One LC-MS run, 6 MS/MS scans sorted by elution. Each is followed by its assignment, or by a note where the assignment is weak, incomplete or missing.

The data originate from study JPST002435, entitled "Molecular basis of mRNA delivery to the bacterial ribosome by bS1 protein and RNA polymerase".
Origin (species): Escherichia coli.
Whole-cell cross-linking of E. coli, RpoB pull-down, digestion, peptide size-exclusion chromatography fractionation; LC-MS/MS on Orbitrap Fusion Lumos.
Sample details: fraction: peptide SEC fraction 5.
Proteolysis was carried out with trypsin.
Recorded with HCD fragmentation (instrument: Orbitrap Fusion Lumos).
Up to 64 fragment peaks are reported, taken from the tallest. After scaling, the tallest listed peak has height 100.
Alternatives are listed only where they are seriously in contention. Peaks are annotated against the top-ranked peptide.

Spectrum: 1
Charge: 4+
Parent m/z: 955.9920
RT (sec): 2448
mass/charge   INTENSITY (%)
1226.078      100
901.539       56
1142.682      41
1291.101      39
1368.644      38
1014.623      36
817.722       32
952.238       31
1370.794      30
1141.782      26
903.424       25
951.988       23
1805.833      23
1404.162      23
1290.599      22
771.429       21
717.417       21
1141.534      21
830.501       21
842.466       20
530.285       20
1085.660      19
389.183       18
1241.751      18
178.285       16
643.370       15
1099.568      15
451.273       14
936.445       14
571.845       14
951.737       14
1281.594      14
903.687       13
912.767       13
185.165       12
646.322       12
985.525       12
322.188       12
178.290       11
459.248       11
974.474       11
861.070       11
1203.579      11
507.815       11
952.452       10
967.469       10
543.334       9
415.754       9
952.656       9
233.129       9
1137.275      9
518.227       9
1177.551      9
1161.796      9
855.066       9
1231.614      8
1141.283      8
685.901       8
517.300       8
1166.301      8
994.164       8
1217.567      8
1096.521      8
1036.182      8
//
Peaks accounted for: [(322.188, "y2 +FR"), (459.248, "y3 +H"), (530.285, "y4 +A"), (643.370, "y5 +L"), (771.429, "y6 +Q"), (842.466, "y7 +A"), (985.525, "y8 +E(me)"), (1099.568, "y9 +N"), (1805.833, "y15"), (903.424, "y15++"), (967.469, "y16++ +K"), (1177.551, "y19++ +YQE"), (1226.078, "y20++ +P"), (817.722, "y20+++"), (1290.599, "y21++ +E"), (1368.644, "y23++ +GV"), (912.767, "y23+++"), (1404.162, "y24++ +A"), (936.445, "y24+++"), (1231.614, "y33+++"), (517.300, "b5"), (717.417, "b7 +SI"), (830.501, "b8 +L"), (415.754, "b8++"), (901.539, "b9 +A"), (451.273, "b9++"), (1014.623, "b10 +I"), (507.815, "b10++"), (1085.660, "b11 +A"), (543.334, "b11++"), (1142.682, "b12 +G"), (571.845, "b12++"), (1241.751, "b13 +V"), (1370.794, "b14 +E"), (685.901, "b14++"), (1217.567, "y20-NH3++"), (1281.594, "y21-H2O++"), (951.737, "precursor-NH3++++"), (389.183, "int. PYQ"), (518.227, "int. EPYQ"), (646.322, "int. PYQEK"), (951.988, "precursor-NH3++++ iso1"), (952.238, "precursor-NH3++++ iso2"), (1291.101, "y21++ iso1")]
Peptide: KTSSLSILAIAGVEPYQEKPGEEYMNE(me)AQLAHFR, high

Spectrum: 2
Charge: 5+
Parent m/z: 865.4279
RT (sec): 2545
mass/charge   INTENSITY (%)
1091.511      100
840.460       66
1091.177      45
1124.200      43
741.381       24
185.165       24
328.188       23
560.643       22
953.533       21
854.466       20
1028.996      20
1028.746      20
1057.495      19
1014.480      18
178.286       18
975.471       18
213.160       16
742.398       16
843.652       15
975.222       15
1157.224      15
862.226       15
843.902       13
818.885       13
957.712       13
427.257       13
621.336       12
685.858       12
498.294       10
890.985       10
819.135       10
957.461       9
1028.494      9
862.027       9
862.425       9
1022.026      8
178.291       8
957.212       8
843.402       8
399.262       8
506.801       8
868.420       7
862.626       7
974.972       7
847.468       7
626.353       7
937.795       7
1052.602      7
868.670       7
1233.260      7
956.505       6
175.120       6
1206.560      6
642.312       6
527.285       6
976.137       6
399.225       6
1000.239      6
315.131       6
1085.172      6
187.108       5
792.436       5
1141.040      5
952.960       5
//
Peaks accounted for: [(175.120, "y1 +R"), (506.801, "y8++"), (621.336, "y11++ +GGD"), (685.858, "y12++ +E"), (742.398, "y13++ +I"), (840.460, "y15++ +PV"), (560.643, "y15+++"), (890.985, "y16++ +T"), (956.505, "y17++ +M"), (1022.026, "y18++ +M"), (1057.495, "y28+++"), (1091.177, "y29+++ +T"), (1124.200, "y30+++ +V"), (1157.224, "y31+++ +V"), (1233.260, "y33+++ +DL"), (213.160, "b2 +LV"), (328.188, "b3 +D"), (427.257, "b4 +V"), (498.294, "b5 +A"), (626.353, "b6 +Q"), (741.381, "b7 +D"), (854.466, "b8 +L"), (953.533, "b9 +V"), (1052.602, "b10 +V"), (1141.040, "b21++"), (1206.560, "b22++ +M"), (185.165, "a2"), (399.262, "a4"), (862.027, "precursor-NH3^5"), (315.131, "int. AQD"), (399.225, "int. VIEG"), (862.226, "precursor-NH3^5 iso1"), (862.425, "precursor-NH3^5 iso2"), (862.626, "precursor-NH3^5 iso3"), (1091.511, "y29+++ iso1")]
Peptide: LVDVAQDLVVTE(me)DDC(cam)GTHEGIMMTPVIEGGDVKEPLRDR, very low; or LVDVAQDLVVTEDDC(cam)GTHE(me)GIMMTPVIEGGDVKEPLRDR, very low; or LVDVAQDLVVTED(me)DC(cam)GTHEGIMMTPVIEGGDVKEPLRDR, very low; or LVDVAQDLVVTEDD(me)C(cam)GTHEGIMMTPVIEGGDVKEPLRDR, very low
The doubt is over which residue is modified.

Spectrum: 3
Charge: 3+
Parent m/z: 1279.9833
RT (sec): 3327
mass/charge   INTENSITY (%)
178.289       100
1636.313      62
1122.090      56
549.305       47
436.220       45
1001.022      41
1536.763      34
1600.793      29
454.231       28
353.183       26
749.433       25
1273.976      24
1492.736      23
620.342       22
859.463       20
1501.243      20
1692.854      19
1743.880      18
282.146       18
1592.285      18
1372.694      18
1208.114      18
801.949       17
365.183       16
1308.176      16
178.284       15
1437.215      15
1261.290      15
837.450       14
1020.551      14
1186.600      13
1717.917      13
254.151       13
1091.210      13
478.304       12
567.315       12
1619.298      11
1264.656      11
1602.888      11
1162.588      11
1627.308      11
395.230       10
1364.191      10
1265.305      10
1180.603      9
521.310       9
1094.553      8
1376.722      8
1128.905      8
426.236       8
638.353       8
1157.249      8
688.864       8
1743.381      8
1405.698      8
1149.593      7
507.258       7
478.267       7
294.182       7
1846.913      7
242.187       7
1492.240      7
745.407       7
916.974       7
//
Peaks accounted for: [(294.182, "y2 +FK"), (478.304, "y4 +LA"), (749.433, "y6 +RD"), (1020.551, "y9 +GVD"), (1149.593, "y10 +E"), (1376.722, "y12 +NL"), (688.864, "y12++"), (745.407, "y13++ +L"), (1602.888, "y14 +L"), (801.949, "y14++"), (1717.917, "y15 +D"), (859.463, "y15++"), (916.974, "y16++ +D"), (1001.022, "y18++ +PA"), (1122.090, "y20++ +NK"), (1208.114, "y22++ +GD"), (1264.656, "y23++ +L"), (1308.176, "y24++ +S"), (1372.694, "y25++ +E"), (1437.215, "y26++ +E"), (1501.243, "y27++ +Q"), (1536.763, "y28++ +A"), (1600.793, "y29++ +Q"), (1636.313, "y30++ +A"), (1692.854, "y31++ +I"), (1743.381, "y32++ +T"), (282.146, "b3 +N(-nh3)AL"), (353.183, "b4 +A"), (454.231, "b5 +T"), (567.315, "b6 +I"), (638.353, "b7 +A"), (837.450, "b9 +QA"), (1094.553, "b11 +QE"), (1364.191, "y25-NH3++"), (1492.240, "y27-H2O++"), (1492.736, "y27-NH3++"), (1592.285, "y29-NH3++"), (1627.308, "y30-H2O++"), (436.220, "b5-H2O"), (549.305, "b6-H2O"), (620.342, "b7-H2O"), (1405.698, "b14-H2O"), (254.151, "a3"), (426.236, "a5"), (1273.976, "precursor-H2O+++"), (1743.880, "y32++ iso1")]
Peptide: N(-nh3)ALATIAQAQEESLGDNKPADDLLNLEGVDRDLAFK, moderate

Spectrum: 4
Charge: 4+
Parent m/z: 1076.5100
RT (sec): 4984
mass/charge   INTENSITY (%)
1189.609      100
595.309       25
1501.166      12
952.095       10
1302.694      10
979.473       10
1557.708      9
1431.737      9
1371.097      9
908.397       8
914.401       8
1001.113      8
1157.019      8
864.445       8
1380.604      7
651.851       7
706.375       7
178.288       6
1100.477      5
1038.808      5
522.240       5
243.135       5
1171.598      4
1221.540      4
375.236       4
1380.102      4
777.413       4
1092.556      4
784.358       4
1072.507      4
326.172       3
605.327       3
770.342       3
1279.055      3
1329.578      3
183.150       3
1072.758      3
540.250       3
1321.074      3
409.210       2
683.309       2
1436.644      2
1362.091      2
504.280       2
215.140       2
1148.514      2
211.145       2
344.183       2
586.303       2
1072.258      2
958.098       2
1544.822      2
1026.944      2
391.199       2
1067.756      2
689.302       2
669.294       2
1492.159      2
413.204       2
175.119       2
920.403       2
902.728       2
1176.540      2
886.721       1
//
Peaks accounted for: [(175.119, "y1 +R"), (375.236, "y3 +SL"), (504.280, "y4 +E"), (605.327, "y5 +T"), (706.375, "y6 +T"), (777.413, "y7 +A"), (864.445, "y8 +S"), (979.473, "y9 +D"), (1092.556, "y10 +L"), (1189.609, "y11 +P"), (595.309, "y11++"), (1302.694, "y12 +L"), (651.851, "y12++"), (1431.737, "y13 +E"), (1544.822, "y14 +L"), (1026.944, "b19++"), (1100.477, "b20++ +F"), (1157.019, "b21++ +I"), (1221.540, "b22++ +E"), (1279.055, "b23++ +D"), (1329.578, "b24++ +T"), (1380.102, "b25++ +T"), (1436.644, "b26++ +L"), (1501.166, "b27++ +E"), (1557.708, "b28++ +L"), (1171.598, "y11-H2O"), (586.303, "y11-H2O++"), (409.210, "b4-H2O"), (540.250, "b5-H2O"), (669.294, "b6-H2O"), (770.342, "b7-H2O"), (1371.097, "b25-H2O++"), (1492.159, "b27-H2O++"), (1072.258, "precursor-NH3++++"), (183.150, "int. PI-CO"), (211.145, "int. PI"), (215.140, "int. TL"), (243.135, "int. IE"), (326.172, "int. PLD"), (344.183, "int. TLE"), (413.204, "int. PLDS"), (1072.507, "precursor-NH3++++ iso1"), (1072.758, "precursor-NH3++++ iso2"), (1380.604, "b25++ iso1")]
Peptide: EPISMETPIGDDE(me)DSHLGDFIEDTTLELPLDSATTESLR, very low; or EPISME(me)TPIGDDEDSHLGDFIEDTTLELPLDSATTESLR, very low; or EPISMETPIGDDED(me)SHLGDFIEDTTLELPLDSATTESLR, very low; or EPISMETPIGDDEDSHLGD(me)FIEDTTLELPLDSATTESLR, very low
The doubt is over which residue is modified.

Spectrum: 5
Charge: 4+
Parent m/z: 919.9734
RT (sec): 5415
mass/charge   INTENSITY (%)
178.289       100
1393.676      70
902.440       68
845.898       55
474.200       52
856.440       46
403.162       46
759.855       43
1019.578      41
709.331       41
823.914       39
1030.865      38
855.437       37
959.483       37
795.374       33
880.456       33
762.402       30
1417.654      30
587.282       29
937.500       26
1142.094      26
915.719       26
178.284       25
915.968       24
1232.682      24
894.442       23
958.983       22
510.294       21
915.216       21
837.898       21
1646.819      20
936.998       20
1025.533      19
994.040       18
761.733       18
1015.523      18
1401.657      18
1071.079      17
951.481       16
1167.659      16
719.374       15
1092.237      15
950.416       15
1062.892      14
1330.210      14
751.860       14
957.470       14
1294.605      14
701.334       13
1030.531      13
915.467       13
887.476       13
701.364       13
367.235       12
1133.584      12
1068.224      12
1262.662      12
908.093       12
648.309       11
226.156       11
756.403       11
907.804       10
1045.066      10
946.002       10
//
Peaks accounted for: none
Peptide: no confident match

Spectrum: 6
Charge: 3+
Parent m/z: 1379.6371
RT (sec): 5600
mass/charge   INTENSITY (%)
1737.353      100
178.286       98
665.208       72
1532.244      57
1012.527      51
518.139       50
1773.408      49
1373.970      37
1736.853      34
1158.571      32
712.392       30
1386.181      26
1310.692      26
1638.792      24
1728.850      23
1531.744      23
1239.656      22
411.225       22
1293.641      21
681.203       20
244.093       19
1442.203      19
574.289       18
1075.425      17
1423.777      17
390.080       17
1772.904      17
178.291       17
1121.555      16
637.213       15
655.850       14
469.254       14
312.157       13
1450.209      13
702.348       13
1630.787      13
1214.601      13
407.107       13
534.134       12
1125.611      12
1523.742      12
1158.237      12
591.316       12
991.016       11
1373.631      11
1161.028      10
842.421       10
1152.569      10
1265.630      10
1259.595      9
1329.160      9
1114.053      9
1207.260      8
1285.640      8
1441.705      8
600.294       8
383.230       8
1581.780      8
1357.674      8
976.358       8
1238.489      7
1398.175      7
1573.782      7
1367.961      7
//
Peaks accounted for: [(469.254, "y4"), (600.294, "y5 +M"), (842.421, "y7 +EL"), (1012.527, "y9 +GL"), (1125.611, "y10 +I"), (1239.656, "y11 +N"), (1310.692, "y12 +A"), (655.850, "y12++"), (1423.777, "y13 +L"), (712.392, "y13++"), (991.016, "y18++"), (1121.555, "y20++ +NM(ox)"), (1214.601, "y22++ +SV"), (1293.641, "y24++ +GT"), (1329.160, "y25++ +A"), (1357.674, "y26++ +G"), (1386.181, "y27++ +G"), (1450.209, "y28++ +Q"), (1531.744, "y29++ +Y"), (1638.792, "y31++ +DV"), (1736.853, "y33++ +PV"), (390.080, "b3 +C(pyrocam)MD"), (518.139, "b4 +Q"), (665.208, "b5 +F"), (976.358, "b8 +PVD"), (1075.425, "b9 +V"), (1238.489, "b10 +Y"), (1441.705, "y28-NH3++"), (637.213, "a5"), (1373.631, "precursor-H2O+++"), (1373.970, "precursor-NH3+++"), (244.093, "int. DQ"), (312.157, "int. PVD"), (411.225, "int. PVDV"), (574.289, "int. PVDVY"), (702.348, "int. PVDVYQ"), (1442.203, "y28-NH3++ iso1"), (1532.244, "y29++ iso1"), (1737.353, "y33++ iso1")]
Peptide: C(pyrocam)MDQFPVDVYQGGAGTSVNM(ox)NTNEVLANIGLELMGHQK, moderate